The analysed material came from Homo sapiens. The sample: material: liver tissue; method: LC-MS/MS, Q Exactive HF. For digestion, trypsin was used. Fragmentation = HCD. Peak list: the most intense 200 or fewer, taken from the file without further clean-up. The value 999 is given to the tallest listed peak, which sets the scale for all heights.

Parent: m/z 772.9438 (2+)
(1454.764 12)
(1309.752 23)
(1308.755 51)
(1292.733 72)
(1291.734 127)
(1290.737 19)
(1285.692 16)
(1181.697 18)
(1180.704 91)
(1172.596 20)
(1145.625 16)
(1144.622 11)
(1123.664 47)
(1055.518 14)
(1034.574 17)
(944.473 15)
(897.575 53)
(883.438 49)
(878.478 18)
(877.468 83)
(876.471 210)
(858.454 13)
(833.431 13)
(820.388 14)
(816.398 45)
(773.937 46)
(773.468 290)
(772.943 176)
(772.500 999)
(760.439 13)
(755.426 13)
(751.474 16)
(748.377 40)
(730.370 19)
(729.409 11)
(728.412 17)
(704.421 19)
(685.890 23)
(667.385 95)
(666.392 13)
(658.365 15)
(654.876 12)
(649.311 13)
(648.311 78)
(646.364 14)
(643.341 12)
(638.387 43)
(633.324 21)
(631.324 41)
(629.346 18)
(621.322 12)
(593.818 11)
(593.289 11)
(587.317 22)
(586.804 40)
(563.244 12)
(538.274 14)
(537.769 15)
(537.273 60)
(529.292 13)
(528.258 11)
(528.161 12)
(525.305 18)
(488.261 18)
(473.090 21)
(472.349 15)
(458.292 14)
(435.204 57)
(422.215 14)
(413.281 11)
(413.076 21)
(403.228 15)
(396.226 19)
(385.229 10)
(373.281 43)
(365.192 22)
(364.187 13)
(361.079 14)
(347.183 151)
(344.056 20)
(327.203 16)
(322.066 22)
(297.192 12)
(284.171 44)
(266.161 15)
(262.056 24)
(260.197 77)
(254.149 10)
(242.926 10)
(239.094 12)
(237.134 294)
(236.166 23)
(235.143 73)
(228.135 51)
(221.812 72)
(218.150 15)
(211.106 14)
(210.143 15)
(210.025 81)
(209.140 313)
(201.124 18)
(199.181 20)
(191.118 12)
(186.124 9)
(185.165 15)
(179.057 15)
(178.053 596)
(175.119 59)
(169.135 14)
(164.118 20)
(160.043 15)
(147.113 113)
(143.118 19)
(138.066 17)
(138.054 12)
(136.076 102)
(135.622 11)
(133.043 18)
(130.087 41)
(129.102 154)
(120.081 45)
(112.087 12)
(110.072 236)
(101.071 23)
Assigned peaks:
y1 147.113
y2 260.197
y3 373.281
y4 472.349
y8 897.575
y10 1123.664
y11 1180.704
y12 1308.755
y12^2 654.876
y13^2 704.421
b2 237.134
b3 365.192
b4 422.215
b6 648.311
b8 816.398
b10^2 537.273
b11 1172.596
b11^2 586.804
b12 1285.692
b12^2 643.341
y1-H2O 129.102
y1-NH3 130.087
y12-H2O 1290.737
y12-NH3 1291.734
y12-NH3^2 646.364
b3-H2O 347.183
b10-H2O 1055.518
b10-H2O^2 528.258
a2 209.140
p^2 772.943
internal VQ 228.135
internal PAK 297.192
internal PAKEV 525.305
internal PAKEVL 638.387
Imm-Q 101.071
Imm-H 110.072
a2 M+1 210.143
b6 M+1 649.311
y11 M+1 1181.697
y12-NH3 M+1 1292.733
y12 M+1 1309.752
Peptide candidates:
* HVQGPEPAKEVLLK | near certain, 99%
Calculated mass: 1543.8722 Da
Explained intensity: 40%
Protein's organism: Homo sapiens
Precursor neutral mass: 1543.873 Da